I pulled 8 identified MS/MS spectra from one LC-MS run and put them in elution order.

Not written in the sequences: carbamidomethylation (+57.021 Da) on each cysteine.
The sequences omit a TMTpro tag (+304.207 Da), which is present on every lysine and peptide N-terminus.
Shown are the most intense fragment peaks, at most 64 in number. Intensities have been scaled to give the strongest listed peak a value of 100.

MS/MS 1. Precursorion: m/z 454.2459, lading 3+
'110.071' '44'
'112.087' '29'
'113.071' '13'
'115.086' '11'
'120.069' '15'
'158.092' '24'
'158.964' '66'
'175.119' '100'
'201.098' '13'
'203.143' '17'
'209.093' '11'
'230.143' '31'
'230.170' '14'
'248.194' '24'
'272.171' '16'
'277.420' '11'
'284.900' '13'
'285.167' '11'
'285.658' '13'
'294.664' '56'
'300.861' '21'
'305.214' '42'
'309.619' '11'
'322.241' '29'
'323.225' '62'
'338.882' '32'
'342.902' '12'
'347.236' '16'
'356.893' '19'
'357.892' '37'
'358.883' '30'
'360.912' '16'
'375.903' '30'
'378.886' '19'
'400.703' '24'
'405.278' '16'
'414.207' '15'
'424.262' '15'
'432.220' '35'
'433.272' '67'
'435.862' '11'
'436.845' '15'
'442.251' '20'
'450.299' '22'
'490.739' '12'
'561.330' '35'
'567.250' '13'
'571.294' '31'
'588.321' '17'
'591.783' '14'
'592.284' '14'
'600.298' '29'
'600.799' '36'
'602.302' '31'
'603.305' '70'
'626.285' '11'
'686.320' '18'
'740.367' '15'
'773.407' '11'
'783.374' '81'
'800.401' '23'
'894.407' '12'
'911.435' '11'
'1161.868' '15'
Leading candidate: QQPDEQRR [highly likely, 95%]
Formula: C49[13C]7H94N18[15N]2O19
Theoretical neutral mass: 1359.7180 Da
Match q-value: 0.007
Peak annotations: 112.087 (R-NH3 immonium), 158.092 (y1-NH3), 175.119 (y1), 230.143 (y3²⁺), 285.658 (y4-H2O²⁺), 294.664 (y4²⁺), 305.214 (intact tag), 400.703 (y6²⁺), 405.278 (a1), 414.207 (internal EQR), 433.272 (b1), 442.251 (y3-NH3), 561.330 (b2), 571.294 (y4-NH3), 588.321 (y4), 626.285 (internal PDEQR), 686.320 (y5-NH3), 773.407 (b4), 783.374 (y6-NH3), 800.401 (y6), 911.435 (y7-NH3)

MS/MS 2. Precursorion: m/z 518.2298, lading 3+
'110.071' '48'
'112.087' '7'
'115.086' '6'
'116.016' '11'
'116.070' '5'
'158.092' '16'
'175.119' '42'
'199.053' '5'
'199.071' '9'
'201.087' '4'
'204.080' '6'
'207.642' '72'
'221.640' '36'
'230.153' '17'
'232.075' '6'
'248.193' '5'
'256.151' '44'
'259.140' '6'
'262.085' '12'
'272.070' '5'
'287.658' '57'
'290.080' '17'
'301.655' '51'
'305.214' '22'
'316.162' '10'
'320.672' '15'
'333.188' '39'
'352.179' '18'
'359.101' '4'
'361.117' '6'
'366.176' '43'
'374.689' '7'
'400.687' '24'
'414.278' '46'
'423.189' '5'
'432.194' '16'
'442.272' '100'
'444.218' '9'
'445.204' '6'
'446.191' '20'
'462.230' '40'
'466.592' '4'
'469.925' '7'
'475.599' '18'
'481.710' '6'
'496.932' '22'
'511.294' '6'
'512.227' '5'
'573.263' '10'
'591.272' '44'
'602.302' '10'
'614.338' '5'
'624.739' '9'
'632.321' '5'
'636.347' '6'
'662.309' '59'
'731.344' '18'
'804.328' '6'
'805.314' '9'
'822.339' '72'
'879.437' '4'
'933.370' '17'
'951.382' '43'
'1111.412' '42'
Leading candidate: HCECAEEGTR [almost certain, 99%]
Formula: C54[13C]7H98N18[15N]2O23S2
Theoretical neutral mass: 1551.6731 Da
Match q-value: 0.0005
Peak annotations: 110.071 (H immonium), 112.087 (R-NH3 immonium), 158.092 (y1-NH3), 175.119 (y1), 201.087 (internal AE), 204.080 (internal CA-CO), 221.640 (b1²⁺), 232.075 (internal CA), 259.140 (y2-NH3), 262.085 (internal CE-CO), 272.070 (internal CE-H2O), 290.080 (internal CE), 301.655 (b2²⁺), 305.214 (intact tag), 316.162 (y3-NH3), 333.188 (y3), 361.117 (internal ECA), 366.176 (b3²⁺), 414.278 (a1), 442.272 (b1), 444.218 (y4-H2O), 445.204 (y4-NH3), 446.191 (b4²⁺), 462.230 (y4), 481.710 (b5²⁺), 512.227 (prec-H2O³⁺), 573.263 (y5-H2O), 591.272 (y5), 602.302 (b2), 662.309 (y6), 731.344 (b3), 804.328 (y7-H2O), 805.314 (y7-NH3), 822.339 (y7), 933.370 (y8-H2O), 951.382 (y8), 1111.412 (y9)

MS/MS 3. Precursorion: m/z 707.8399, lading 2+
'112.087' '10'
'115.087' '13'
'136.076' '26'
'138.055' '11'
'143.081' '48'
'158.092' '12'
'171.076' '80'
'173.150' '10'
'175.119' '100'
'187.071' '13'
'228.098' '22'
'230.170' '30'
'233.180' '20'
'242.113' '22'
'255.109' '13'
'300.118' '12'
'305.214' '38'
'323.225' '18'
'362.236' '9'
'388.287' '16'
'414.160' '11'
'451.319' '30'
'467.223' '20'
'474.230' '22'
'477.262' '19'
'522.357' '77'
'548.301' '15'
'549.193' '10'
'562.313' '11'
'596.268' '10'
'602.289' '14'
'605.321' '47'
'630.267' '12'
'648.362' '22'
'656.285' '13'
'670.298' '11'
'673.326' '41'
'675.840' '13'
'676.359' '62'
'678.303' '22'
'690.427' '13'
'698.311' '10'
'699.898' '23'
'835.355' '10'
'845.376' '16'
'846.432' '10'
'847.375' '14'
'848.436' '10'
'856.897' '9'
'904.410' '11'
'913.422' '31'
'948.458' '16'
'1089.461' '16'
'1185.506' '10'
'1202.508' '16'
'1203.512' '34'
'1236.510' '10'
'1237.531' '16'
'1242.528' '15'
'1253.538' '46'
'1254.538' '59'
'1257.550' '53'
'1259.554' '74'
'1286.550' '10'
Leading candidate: QEQEEYER [highly likely, 90%]
Formula: C53[13C]7H92N14[15N]2O23
Theoretical neutral mass: 1413.6697 Da
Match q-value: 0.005
Peak annotations: 112.087 (R-NH3 immonium), 136.076 (Y immonium), 158.092 (y1-NH3), 175.119 (y1), 305.214 (intact tag), 467.223 (y3), 562.313 (b2), 596.268 (y4), 835.355 (y6-H2O), 948.458 (b5)

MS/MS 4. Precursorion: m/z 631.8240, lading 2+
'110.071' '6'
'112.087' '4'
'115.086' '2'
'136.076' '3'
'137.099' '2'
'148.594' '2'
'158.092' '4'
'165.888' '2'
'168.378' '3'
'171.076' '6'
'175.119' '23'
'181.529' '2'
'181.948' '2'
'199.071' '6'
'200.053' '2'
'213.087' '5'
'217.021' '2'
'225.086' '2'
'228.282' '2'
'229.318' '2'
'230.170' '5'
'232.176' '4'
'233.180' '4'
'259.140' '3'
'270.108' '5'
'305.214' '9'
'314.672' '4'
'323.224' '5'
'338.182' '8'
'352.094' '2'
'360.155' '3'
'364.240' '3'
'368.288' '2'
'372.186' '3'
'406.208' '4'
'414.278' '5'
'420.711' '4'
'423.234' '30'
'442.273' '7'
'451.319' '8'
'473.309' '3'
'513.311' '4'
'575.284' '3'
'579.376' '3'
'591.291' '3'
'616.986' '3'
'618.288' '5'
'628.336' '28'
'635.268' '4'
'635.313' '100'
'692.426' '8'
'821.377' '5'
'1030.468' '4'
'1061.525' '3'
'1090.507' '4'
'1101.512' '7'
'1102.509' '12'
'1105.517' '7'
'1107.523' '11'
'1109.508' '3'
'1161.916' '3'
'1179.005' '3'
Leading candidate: HADPDFTR [highly likely, 85%]
Formula: C49[13C]7H84N14[15N]2O17
Theoretical neutral mass: 1261.6376 Da
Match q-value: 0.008
Peak annotations: 110.071 (H immonium), 112.087 (R-NH3 immonium), 158.092 (y1-NH3), 175.119 (y1), 213.087 (internal DP), 259.140 (y2-NH3), 305.214 (intact tag), 360.155 (internal PDF), 406.208 (y3-NH3), 414.278 (a1), 420.711 (b5²⁺), 423.234 (y3), 442.273 (b1), 513.311 (b2), 618.288 (y5-NH3), 628.336 (b3), 635.313 (y5), 821.377 (y7)

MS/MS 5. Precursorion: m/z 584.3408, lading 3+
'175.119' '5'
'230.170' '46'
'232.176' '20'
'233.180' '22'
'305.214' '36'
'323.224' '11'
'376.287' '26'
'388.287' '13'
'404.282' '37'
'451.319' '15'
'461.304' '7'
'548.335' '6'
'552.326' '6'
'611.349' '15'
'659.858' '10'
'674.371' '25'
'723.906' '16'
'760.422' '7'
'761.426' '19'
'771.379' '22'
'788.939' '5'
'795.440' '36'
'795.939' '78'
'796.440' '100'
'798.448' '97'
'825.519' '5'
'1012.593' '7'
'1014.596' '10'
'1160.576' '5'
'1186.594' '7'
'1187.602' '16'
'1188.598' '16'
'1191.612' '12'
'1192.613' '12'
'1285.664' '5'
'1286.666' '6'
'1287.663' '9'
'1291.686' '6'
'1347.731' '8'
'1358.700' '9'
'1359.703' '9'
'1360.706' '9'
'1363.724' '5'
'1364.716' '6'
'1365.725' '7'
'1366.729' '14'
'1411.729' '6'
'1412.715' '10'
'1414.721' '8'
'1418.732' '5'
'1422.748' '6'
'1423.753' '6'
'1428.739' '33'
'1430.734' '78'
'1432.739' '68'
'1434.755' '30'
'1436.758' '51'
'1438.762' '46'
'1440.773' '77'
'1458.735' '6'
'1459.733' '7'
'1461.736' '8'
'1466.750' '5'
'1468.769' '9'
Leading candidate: VGSKCCK [highly likely, 90%]
Formula: C56[13C]21H134N14[15N]6O20S2
Theoretical neutral mass: 1750.0051 Da
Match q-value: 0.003
Peak annotations: 305.214 (intact tag), 376.287 (a1), 404.282 (b1), 451.319 (y1), 461.304 (b2), 548.335 (b3), 611.349 (y2), 674.371 (y6²⁺), 771.379 (y3), 1347.731 (y6)

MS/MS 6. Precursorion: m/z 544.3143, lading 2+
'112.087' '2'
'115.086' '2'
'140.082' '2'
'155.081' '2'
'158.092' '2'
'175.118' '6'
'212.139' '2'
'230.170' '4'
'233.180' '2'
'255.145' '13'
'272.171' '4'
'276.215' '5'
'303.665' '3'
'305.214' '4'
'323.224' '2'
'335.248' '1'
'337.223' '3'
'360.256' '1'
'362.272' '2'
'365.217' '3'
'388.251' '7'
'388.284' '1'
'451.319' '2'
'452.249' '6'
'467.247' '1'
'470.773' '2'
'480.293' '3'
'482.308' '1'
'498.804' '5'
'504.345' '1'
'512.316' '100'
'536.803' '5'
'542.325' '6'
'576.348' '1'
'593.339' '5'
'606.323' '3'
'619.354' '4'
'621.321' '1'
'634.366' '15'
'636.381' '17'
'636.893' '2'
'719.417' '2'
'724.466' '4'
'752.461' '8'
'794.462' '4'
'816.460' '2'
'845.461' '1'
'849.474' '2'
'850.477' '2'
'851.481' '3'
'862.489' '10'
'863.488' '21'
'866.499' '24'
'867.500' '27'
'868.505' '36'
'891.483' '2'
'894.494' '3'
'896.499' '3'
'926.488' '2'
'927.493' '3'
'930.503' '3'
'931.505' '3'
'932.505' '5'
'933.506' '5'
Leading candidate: M(+15.99)PGPLPR [highly likely, 90%]
Formula: C42[13C]7H83N11[15N]2O12S
Theoretical neutral mass: 1086.6180 Da
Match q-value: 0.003
Peak annotations: 112.087 (R-NH3 immonium), 158.092 (y1-NH3), 175.118 (y1), 255.145 (y2-NH3), 272.171 (y2), 305.214 (intact tag), 452.249 (b1), 482.308 (y4), 512.316 (prec-CH4SO²⁺), 542.325 (b3-CH4SO), 606.323 (b3), 619.354 (y6-NH3), 636.381 (y6), 752.461 (b5-CH4SO), 816.460 (b5)

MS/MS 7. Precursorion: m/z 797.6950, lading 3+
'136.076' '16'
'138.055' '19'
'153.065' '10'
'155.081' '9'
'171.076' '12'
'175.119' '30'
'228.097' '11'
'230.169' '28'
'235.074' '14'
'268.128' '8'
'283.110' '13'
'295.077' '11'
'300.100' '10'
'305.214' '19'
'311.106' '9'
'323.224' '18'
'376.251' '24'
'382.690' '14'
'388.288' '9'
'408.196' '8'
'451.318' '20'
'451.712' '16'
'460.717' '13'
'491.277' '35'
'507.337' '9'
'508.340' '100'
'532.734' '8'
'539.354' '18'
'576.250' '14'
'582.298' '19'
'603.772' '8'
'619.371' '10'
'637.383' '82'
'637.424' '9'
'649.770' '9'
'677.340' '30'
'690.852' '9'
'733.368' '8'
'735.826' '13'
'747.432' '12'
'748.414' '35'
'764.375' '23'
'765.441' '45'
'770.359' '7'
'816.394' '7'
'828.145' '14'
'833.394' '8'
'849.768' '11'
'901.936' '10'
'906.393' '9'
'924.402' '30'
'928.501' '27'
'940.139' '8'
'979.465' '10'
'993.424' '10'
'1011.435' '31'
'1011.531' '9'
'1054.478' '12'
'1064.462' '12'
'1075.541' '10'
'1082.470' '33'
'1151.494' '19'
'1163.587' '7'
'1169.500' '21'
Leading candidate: ADGESCSASM(+15.99)M(+15.99)YQEGK [almost certain, 99%]
Formula: C84[13C]14H157N21[15N]4O37S3
Theoretical neutral mass: 2390.0685 Da
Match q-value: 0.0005
Peak annotations: 136.076 (Y immonium), 235.074 (internal SM(+15.99)), 283.110 (internal M(+15.99)Y-CO), 295.077 (internal M(+15.99)M(+15.99)), 305.214 (intact tag), 311.106 (internal M(+15.99)Y), 376.251 (b1), 451.318 (y1), 491.277 (b2), 508.340 (y2), 619.371 (y3-H2O), 637.383 (y3), 677.340 (b4), 747.432 (y4-H2O), 748.414 (y4-NH3), 764.375 (b5), 765.441 (y4), 906.393 (b6-H2O), 924.402 (b6), 928.501 (y5), 993.424 (b7-H2O), 1011.435 (b7), 1054.478 (a8), 1064.462 (b8-H2O), 1075.541 (y6), 1082.470 (b8), 1151.494 (b9-H2O), 1169.500 (b9)

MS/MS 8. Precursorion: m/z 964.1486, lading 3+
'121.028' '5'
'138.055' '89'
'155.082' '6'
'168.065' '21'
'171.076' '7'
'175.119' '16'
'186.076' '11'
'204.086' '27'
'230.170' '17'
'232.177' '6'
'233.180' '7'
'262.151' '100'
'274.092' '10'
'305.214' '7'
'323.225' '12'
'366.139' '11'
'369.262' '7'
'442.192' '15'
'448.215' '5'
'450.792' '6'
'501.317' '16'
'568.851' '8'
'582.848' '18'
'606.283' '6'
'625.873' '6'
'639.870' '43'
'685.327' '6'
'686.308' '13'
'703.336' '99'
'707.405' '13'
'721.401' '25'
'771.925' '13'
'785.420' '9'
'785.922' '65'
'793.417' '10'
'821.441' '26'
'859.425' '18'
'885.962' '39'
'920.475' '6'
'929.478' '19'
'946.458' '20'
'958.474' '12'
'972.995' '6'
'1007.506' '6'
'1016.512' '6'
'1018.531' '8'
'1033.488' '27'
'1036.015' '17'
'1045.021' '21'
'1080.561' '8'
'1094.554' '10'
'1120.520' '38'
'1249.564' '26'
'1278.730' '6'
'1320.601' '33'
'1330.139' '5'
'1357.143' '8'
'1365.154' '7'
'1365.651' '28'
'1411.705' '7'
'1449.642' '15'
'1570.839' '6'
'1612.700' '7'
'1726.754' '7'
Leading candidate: KYTYNYEAESSSGVPGTADSR [almost certain, 99%]
Formula: C113[13C]14H194N28[15N]4O44
Theoretical neutral mass: 2889.4278 Da
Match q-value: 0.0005
Peak annotations: 155.082 (internal PG), 175.119 (y1), 262.151 (y2), 305.214 (intact tag), 369.262 (b1²⁺), 442.192 (internal PGTAD), 448.215 (y4), 450.792 (b2²⁺), 501.317 (b3²⁺), 582.848 (b4²⁺), 606.283 (y6), 639.870 (b5²⁺), 685.327 (y7-H2O), 686.308 (y7-NH3), 703.336 (y7), 721.401 (b6²⁺), 785.922 (b7²⁺), 821.441 (b8²⁺), 859.425 (y9), 885.962 (b9²⁺), 920.475 (b10-H2O²⁺), 929.478 (b10²⁺), 946.458 (y10), 958.474 (prec-NH3³⁺), 972.995 (b11²⁺), 1007.506 (b12-H2O²⁺), 1016.512 (b12²⁺), 1033.488 (y11), 1036.015 (b13-H2O²⁺), 1045.021 (b13²⁺), 1094.554 (b14²⁺), 1120.520 (y12), 1249.564 (y13), 1278.730 (b5), 1320.601 (y14), 1449.642 (y15), 1570.839 (b7), 1612.700 (y16), 1726.754 (y17)

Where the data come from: The sample was sourced from Homo sapiens. Proteins were digested with trypsin. How were the spectra acquired? On Orbitrap Exploris 480, using HCD.